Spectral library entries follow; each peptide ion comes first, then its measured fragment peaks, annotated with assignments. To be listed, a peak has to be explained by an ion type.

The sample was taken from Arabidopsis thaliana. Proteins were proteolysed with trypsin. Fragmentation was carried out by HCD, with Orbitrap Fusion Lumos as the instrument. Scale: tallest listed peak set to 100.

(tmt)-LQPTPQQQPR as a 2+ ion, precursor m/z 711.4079
    951.50 = 100 <y8>
    471.31 = 67 <b2>
    230.17 = 61 <whole tag>
    343.26 = 58 <b1>
    669.42 = 38 <b4>
    315.26 = 35 <a1>
    1079.56 = 32 <y9>
    753.40 = 21 <y6>
    255.15 = 20 <y2-NH3>
    443.32 = 16 <a2>
    272.17 = 16 <y2>
    354.18 = 15 <PQQ internal>
    1062.54 = 14 <y9-NH3>
    702.90 = 14 <parent-NH3++>
    226.12 = 11 <QP internal>
    894.53 = 11 <b6>
    1022.59 = 10 <b7>
    482.24 = 10 <PQQQ internal>
    736.38 = 9 <y6-NH3>
    1150.64 = 8 <b8>
    854.45 = 7 <y7>
    641.42 = 7 <a4>
    1061.55 = 6 <y9-H2O>
    680.34 = 5 <PTPQQQ internal>
    531.28 = 5 <y9-H2O++>
    651.40 = 5 <b4-H2O>
    934.48 = 5 <y8-NH3>
    175.12 = 5 <y1>
    158.09 = 4 <y1-NH3>
    933.49 = 4 <y8-H2O>
    702.40 = 3 <parent-H2O++>
    383.20 = 3 <y3-NH3>
    552.28 = 3 <PTPQQ internal>
    866.53 = 3 <a6>
    528.29 = 3 <y4>
Conf.: very high, 99%

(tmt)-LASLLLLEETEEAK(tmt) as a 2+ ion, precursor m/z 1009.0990
    727.49 = 100 <b5>
    230.17 = 96 <whole tag>
    614.41 = 73 <b4>
    840.58 = 73 <b6>
    501.32 = 69 <b3>
    376.28 = 65 <y1>
    1177.62 = 49 <y8>
    447.31 = 45 <y2>
    953.66 = 44 <b7>
    343.25 = 44 <b1>
    1290.70 = 42 <y9>
    1064.53 = 42 <y7>
    414.29 = 41 <b2>
    1403.78 = 37 <y10>
    806.45 = 36 <y5>
    1082.70 = 31 <b8>
    935.49 = 30 <y6>
    315.26 = 27 <a1>
    576.36 = 24 <y3>
    1603.90 = 19 <y12>
    1000.09 = 16 <parent-H2O++>
    1674.94 = 15 <y13>
    586.41 = 15 <a4>
    705.40 = 14 <y4>
    1211.75 = 14 <b9>
    1046.52 = 12 <y7-H2O>
    1570.87 = 11 <b12>
    596.40 = 9 <b4-H2O>
    1516.87 = 9 <y11>
    917.48 = 9 <y6-H2O>
    1441.83 = 7 <b11>
    473.33 = 7 <a3>
    386.30 = 7 <a2>
    699.50 = 7 <a5>
    1423.82 = 7 <b11-H2O>
    1641.91 = 6 <b13>
    1159.62 = 6 <y8-H2O>
    1272.69 = 5 <y9-H2O>
    483.31 = 5 <b3-H2O>
Conf.: very high, 99%

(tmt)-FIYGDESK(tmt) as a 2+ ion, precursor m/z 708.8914
    230.17 = 100 <whole tag>
    377.24 = 51 <b1>
    376.28 = 39 <y1>
    927.46 = 38 <y6>
    490.32 = 30 <b2>
    592.35 = 26 <y3>
    764.40 = 25 <y5>
    1040.54 = 22 <y7>
    825.43 = 18 <b5>
    463.31 = 16 <y2>
    349.24 = 14 <a1>
    699.89 = 13 <parent-H2O++>
    653.39 = 12 <b3>
    462.33 = 11 <a2>
    136.08 = 7 <Y immonium>
    954.48 = 7 <b6>
    574.34 = 5 <y3-H2O>
Conf.: very high, 99%